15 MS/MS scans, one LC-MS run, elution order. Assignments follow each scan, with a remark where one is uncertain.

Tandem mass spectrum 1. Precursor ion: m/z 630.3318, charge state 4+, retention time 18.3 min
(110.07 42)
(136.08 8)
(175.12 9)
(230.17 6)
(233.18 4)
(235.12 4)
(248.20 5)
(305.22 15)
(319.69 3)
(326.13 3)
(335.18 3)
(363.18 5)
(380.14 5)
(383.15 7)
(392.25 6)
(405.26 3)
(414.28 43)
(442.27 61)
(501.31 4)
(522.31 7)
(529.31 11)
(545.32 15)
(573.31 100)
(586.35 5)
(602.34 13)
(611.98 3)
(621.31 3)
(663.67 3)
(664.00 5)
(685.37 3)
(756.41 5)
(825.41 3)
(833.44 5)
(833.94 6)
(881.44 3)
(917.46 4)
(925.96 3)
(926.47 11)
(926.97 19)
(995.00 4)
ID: (+304.21)-SHHGEHERPEFIAYPHLR picked at isotope +2
Estimated probability: 85%
Other possibilities: none
Peak identities: 110.07 [immonium H], 136.08 [immonium Y], 175.12 [y1], 235.12 [internal PH], 305.22 [whole tag], 392.25 [b1], 501.31 [a2], 522.31 [y4], 529.31 [b2], 573.31 [y9++], 685.37 [y5], 756.41 [y6], 917.46 [y15-NH3++], 925.96 [y15++], 926.47 [y15++ M+1], 926.97 [y15++ M+2]

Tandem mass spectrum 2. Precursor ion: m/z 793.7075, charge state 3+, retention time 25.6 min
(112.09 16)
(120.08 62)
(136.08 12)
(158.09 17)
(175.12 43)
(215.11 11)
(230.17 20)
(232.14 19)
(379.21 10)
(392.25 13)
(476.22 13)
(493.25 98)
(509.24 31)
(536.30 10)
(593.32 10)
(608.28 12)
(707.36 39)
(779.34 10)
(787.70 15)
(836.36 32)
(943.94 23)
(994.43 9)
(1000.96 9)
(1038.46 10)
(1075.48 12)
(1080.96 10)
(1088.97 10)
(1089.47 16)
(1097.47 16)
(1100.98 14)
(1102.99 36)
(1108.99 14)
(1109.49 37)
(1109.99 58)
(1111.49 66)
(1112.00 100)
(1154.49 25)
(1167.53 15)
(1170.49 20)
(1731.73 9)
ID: (+304.21)-GGGSGNFMGRGGNFGGGGGN(+0.98)FGR
Estimated probability: 35%
Other possibilities: none
Peak identities: 112.09 [immonium R-NH3], 120.08 [immonium F], 158.09 [y1-NH3], 175.12 [y1], 215.11 [y2-NH3], 232.14 [y2], 379.21 [y3], 476.22 [y4-H2O], 608.28 [y6], 779.34 [y9], 787.70 [parent-H2O+++], 1000.96 [b20++], 1097.47 [y12], 1102.99 [b22++], 1154.49 [y13]

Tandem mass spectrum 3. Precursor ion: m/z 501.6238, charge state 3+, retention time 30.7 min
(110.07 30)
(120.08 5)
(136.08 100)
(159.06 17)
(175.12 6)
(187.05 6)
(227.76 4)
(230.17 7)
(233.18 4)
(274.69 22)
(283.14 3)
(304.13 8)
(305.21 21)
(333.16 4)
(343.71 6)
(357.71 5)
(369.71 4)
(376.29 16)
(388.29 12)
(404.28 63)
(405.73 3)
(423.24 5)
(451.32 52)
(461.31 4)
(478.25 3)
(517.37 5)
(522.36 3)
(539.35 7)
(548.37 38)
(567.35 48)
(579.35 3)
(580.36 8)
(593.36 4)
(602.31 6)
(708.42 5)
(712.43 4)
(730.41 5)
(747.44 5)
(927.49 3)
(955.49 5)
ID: (+304.21)-VYYN(-17.03)AGPK(+304.21)
Estimated probability: 45%
Other possibilities: none
Peak identities: 136.08 [immonium Y], 274.69 [y2++], 305.21 [whole tag], 376.29 [a1], 404.28 [b1], 451.32 [y1], 539.35 [a2], 548.37 [y2], 567.35 [b2], 730.41 [b3], 927.49 [a6], 955.49 [b6]

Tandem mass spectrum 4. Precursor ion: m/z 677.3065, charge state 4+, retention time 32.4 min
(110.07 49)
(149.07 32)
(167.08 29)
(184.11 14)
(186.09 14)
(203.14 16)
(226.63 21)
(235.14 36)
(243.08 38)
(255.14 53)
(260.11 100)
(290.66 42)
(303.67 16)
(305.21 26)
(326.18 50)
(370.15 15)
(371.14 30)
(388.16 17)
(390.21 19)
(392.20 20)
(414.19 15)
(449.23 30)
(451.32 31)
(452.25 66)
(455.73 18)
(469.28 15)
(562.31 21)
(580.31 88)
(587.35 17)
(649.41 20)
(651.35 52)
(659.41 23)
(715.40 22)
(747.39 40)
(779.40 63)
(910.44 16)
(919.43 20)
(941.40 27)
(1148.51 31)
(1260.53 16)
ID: (+304.21)-M(+15.99)QAQMQMQMQGGDGDGGALGHHV picked at isotope +2
Estimated probability: 95%
Other possibilities: none
Peak identities: 110.07 [immonium H], 186.09 [internal QG], 255.14 [y2], 260.11 [internal QM], 305.21 [whole tag], 388.16 [internal QMQ], 392.20 [y3], 449.23 [y4], 452.25 [b1], 562.31 [y5], 580.31 [b2], 587.35 [b3-CH4SO], 651.35 [b3], 715.40 [b4-CH4SO], 747.39 [y8], 779.40 [b4], 910.44 [b5], 919.43 [y10], 1148.51 [y13]

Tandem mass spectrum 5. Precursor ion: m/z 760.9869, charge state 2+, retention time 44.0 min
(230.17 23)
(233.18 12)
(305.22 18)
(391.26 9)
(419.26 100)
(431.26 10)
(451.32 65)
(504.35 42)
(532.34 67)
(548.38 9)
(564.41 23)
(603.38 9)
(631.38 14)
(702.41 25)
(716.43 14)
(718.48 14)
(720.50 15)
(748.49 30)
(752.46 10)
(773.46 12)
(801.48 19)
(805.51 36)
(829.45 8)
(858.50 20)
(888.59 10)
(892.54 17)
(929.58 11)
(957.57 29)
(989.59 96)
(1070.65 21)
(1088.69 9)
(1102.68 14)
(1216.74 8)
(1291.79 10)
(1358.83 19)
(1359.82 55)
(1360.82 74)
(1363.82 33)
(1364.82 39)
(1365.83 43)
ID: (+304.21)-QLSAPGVLK(+304.21)
Estimated probability: 98%
Other possibilities: none
Peak identities: 305.22 [whole tag], 451.32 [y1], 564.41 [y2], 720.50 [y4], 801.48 [b5], 858.50 [b6], 888.59 [y6], 929.58 [a7], 957.57 [b7], 1070.65 [b8], 1088.69 [y8]

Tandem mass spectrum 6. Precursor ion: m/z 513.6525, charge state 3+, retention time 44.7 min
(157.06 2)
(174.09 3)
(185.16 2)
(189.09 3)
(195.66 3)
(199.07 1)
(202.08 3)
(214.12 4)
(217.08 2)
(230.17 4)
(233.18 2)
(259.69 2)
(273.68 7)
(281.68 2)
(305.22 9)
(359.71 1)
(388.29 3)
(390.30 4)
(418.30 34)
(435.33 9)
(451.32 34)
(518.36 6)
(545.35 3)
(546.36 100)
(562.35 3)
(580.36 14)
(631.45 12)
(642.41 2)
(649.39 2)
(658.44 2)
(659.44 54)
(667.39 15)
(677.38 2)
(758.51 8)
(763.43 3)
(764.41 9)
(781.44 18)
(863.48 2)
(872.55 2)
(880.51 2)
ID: (+304.21)-LQIVNSEK(+304.21)
Estimated probability: 99%
Other possibilities: none
Peak identities: 174.09 [internal NS-CO], 189.09 [internal SE-CO], 199.07 [internal SE-H2O], 202.08 [internal NS], 214.12 [internal VN], 217.08 [internal SE], 281.68 [y2-H2O++], 305.22 [whole tag], 390.30 [a1], 418.30 [b1], 451.32 [y1], 518.36 [a2], 546.36 [b2], 562.35 [y2-H2O], 580.36 [y2], 631.45 [a3], 642.41 [b3-NH3], 649.39 [y3-H2O], 659.44 [b3], 667.39 [y3], 758.51 [b4], 763.43 [y4-H2O], 764.41 [y4-NH3], 781.44 [y4], 863.48 [y5-NH3], 872.55 [b5], 880.51 [y5]

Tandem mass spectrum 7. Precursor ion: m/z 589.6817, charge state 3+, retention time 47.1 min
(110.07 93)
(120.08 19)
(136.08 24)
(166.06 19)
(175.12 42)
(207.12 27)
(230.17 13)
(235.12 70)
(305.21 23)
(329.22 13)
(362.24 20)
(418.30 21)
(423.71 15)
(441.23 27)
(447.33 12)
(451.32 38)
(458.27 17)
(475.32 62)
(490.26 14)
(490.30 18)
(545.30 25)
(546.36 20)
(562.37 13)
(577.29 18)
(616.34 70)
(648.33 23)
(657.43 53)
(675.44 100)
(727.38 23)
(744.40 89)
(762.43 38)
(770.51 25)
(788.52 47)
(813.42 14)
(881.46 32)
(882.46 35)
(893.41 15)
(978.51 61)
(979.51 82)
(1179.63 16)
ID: (+304.21)-GILSLPHQASPVSR picked at isotope +1
Estimated probability: 99%
Other possibilities: none
Peak identities: 110.07 [immonium H], 175.12 [y1], 207.12 [internal PH-CO], 235.12 [internal PH], 305.21 [whole tag], 362.24 [b1], 441.23 [y8++], 447.33 [a2], 458.27 [y4], 475.32 [b2], 545.30 [y5], 616.34 [y6], 657.43 [b4-H2O], 675.44 [b4], 727.38 [y7-NH3], 744.40 [y7], 770.51 [b5-H2O], 788.52 [b5], 881.46 [y8], 882.46 [y8 M+1], 978.51 [y9], 979.51 [y9 M+1]

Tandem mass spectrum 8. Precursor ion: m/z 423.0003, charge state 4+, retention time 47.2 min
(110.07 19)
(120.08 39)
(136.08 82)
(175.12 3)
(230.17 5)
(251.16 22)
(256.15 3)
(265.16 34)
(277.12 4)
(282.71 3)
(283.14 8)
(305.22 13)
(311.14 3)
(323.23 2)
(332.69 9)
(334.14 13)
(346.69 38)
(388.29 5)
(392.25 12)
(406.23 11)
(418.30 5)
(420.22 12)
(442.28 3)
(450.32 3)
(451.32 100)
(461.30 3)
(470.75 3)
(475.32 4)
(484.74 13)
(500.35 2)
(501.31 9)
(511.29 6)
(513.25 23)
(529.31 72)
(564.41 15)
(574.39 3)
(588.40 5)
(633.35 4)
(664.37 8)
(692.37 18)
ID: (+304.21)-SHYFEGVLK(+304.21) picked at isotope +1
Estimated probability: 99%
Other possibilities: none
Peak identities: 110.07 [immonium H], 120.08 [immonium F], 136.08 [immonium Y], 256.15 [b2-H2O++], 265.16 [b2++], 277.12 [internal FE], 282.71 [y2++], 283.14 [internal YF-CO], 305.22 [whole tag], 311.14 [internal YF], 334.14 [internal FEG], 346.69 [b3++], 392.25 [b1], 420.22 [b4++], 451.32 [y1], 484.74 [b5++], 501.31 [a2], 511.29 [b2-H2O], 513.25 [b6++], 529.31 [b2], 564.41 [y2], 664.37 [a3], 692.37 [b3]

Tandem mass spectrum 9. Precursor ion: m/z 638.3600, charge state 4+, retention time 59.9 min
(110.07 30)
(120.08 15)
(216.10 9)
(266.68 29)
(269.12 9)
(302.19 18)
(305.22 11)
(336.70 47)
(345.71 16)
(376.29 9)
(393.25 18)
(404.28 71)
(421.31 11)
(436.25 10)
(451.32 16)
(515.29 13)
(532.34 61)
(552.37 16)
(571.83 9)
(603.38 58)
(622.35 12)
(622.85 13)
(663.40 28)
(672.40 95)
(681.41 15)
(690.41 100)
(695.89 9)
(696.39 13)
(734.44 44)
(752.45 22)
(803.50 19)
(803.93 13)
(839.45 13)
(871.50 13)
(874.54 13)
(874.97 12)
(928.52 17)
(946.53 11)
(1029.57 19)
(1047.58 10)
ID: none found

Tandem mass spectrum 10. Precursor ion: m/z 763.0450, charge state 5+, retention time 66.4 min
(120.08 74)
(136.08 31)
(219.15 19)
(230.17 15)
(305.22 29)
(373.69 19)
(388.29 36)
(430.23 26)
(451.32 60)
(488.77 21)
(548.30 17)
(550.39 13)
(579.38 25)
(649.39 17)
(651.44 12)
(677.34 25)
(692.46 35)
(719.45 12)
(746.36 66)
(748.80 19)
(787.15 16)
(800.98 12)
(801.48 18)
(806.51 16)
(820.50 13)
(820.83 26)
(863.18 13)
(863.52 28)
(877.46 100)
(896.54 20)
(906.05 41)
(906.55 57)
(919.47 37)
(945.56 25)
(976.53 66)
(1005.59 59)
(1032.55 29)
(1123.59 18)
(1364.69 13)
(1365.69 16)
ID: (+304.21)-NEESLVFVQTDK(+304.21)PIYK(+304.21)PEQTVK(+304.21) picked at isotope +2
Estimated probability: 98%
Other possibilities: none
Peak identities: 120.08 [immonium F], 136.08 [immonium Y], 305.22 [whole tag], 451.32 [y1], 548.30 [b2], 550.39 [y2], 649.39 [internal TDK(+304.21)], 651.44 [y3], 677.34 [b3], 719.45 [y7++], 746.36 [b4-H2O], 800.98 [y8++], 801.48 [y8++ M+1], 806.51 [internal K(+304.21)PIY], 820.50 [y13+++], 820.83 [y13+++ M+1], 863.18 [y14+++], 863.52 [y14+++ M+1], 877.46 [b5], 906.05 [y10++], 906.55 [y10++ M+1], 976.53 [b6], 1005.59 [y6], 1123.59 [b7]

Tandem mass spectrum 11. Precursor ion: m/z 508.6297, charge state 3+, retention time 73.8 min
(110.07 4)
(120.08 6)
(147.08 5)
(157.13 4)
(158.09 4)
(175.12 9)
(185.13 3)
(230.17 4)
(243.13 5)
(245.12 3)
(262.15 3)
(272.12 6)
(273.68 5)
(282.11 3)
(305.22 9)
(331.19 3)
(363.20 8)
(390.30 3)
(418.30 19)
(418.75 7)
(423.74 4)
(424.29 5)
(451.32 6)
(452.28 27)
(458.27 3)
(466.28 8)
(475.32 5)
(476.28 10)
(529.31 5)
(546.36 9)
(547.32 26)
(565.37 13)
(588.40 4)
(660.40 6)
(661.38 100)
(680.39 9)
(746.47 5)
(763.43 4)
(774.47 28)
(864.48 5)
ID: (+304.21)-FIDT(-18.01)TLAITSR
Estimated probability: 55%
Other possibilities: (+304.21)-FIDTT(-18.01)LAITSR, 30%
These differ only in where the modification sits.
Peak identities, assuming the first: 120.08 [immonium F], 158.09 [y1-NH3], 175.12 [y1], 245.12 [y2-NH3], 262.15 [y2], 305.22 [whole tag], 363.20 [y3], 424.29 [a1], 452.28 [b1], 458.27 [y4-H2O], 476.28 [y4], 529.31 [y5-H2O], 547.32 [y5], 565.37 [b2], 660.40 [y6], 680.39 [b3], 763.43 [b4], 864.48 [b5]

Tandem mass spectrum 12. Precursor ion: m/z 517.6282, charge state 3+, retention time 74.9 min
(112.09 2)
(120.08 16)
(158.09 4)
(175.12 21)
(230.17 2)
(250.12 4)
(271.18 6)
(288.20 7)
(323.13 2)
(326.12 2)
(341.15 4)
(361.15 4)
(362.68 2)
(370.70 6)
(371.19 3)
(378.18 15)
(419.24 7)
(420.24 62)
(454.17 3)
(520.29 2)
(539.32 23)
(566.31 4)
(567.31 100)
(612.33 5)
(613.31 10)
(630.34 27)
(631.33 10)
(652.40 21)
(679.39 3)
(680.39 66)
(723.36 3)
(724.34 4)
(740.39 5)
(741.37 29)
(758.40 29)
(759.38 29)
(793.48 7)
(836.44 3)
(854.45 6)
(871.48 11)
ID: (+304.21)-DFLLQQT(-18.01)MLR
Estimated probability: 65%
Other possibilities: none
Peak identities: 112.09 [immonium R-NH3], 120.08 [immonium F], 158.09 [y1-NH3], 175.12 [y1], 271.18 [y2-NH3], 288.20 [y2], 370.70 [y6-H2O++], 371.19 [y6-NH3++], 419.24 [y3], 420.24 [b1], 539.32 [a2], 567.31 [b2], 612.33 [y5-H2O], 613.31 [y5-NH3], 630.34 [y5], 652.40 [a3], 680.39 [b3], 740.39 [y6-H2O], 741.37 [y6-NH3], 758.40 [y6], 793.48 [b4], 854.45 [y7-NH3], 871.48 [y7]

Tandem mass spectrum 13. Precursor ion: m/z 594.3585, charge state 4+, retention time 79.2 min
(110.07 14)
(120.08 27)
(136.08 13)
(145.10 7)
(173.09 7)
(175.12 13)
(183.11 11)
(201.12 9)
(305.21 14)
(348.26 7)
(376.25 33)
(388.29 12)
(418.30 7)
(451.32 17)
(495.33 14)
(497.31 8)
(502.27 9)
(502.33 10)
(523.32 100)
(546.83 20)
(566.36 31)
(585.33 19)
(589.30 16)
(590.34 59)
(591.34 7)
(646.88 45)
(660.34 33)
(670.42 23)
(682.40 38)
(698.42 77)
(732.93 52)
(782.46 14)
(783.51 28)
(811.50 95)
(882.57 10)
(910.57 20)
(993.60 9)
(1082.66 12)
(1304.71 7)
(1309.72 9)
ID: IRVESLLVTAISK(+304.21)ASAQQR
Estimated probability: 99%
Other possibilities: none
Peak identities: 145.10 [internal TA-CO], 173.09 [internal TA], 175.12 [y1], 183.11 [internal SL-H2O], 201.12 [internal SL], 305.21 [whole tag], 497.31 [b9-H2O++], 502.27 [y4], 546.83 [y7++], 585.33 [b5], 589.30 [y5], 590.34 [y8++], 646.88 [y9++], 660.34 [y6], 670.42 [a6], 682.40 [y10++], 698.42 [b6], 732.93 [y11++], 782.46 [y12++], 783.51 [a7], 811.50 [b7], 882.57 [a8], 910.57 [b8], 993.60 [b9-H2O], 1082.66 [b10]

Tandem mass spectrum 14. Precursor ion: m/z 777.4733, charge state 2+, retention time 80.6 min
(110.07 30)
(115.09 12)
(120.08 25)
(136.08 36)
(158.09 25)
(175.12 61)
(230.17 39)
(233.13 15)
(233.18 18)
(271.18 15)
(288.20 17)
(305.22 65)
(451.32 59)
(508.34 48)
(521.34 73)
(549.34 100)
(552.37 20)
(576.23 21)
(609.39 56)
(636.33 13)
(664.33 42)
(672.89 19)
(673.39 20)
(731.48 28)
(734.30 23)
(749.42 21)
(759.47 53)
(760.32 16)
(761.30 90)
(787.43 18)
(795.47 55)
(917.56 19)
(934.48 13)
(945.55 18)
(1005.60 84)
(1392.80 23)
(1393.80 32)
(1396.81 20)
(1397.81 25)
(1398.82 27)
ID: (+304.21)-PFPLWTGK(+304.21)
Estimated probability: 99%
Other possibilities: none
Peak identities: 120.08 [immonium F], 305.22 [whole tag], 451.32 [y1], 508.34 [y2], 521.34 [a2], 549.34 [b2], 609.39 [y3], 731.48 [a4], 759.47 [b4], 795.47 [y4], 917.56 [a5], 945.55 [b5], 1005.60 [y6]

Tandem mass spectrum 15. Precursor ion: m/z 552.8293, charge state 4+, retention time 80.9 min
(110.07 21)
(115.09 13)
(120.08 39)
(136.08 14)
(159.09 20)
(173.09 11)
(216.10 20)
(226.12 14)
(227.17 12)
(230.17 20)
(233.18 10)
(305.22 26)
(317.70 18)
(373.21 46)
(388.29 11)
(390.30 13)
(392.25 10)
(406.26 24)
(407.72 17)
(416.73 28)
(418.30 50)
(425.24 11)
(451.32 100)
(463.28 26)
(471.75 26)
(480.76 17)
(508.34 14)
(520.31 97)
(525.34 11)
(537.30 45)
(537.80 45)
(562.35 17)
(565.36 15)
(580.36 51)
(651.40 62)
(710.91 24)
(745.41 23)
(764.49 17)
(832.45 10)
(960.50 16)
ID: (+304.21)-SAGPQSQLLASVIAEK(+304.21) picked at isotope +1
Estimated probability: 99%
Other possibilities: none
Peak identities: 216.10 [internal QS], 226.12 [internal PQ], 227.17 [internal LL], 305.22 [whole tag], 392.25 [b1], 451.32 [y1], 463.28 [b2], 520.31 [b3], 562.35 [y2-H2O], 580.36 [y2], 651.40 [y3], 745.41 [b5], 764.49 [y4], 832.45 [b6], 960.50 [b7]

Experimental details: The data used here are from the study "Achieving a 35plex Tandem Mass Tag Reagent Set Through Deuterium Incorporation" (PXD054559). Material from Homo sapiens was analysed. Sample conditions: material: cells. The peptides come from proteins digested with trypsin. The method of fragmentation was HCD.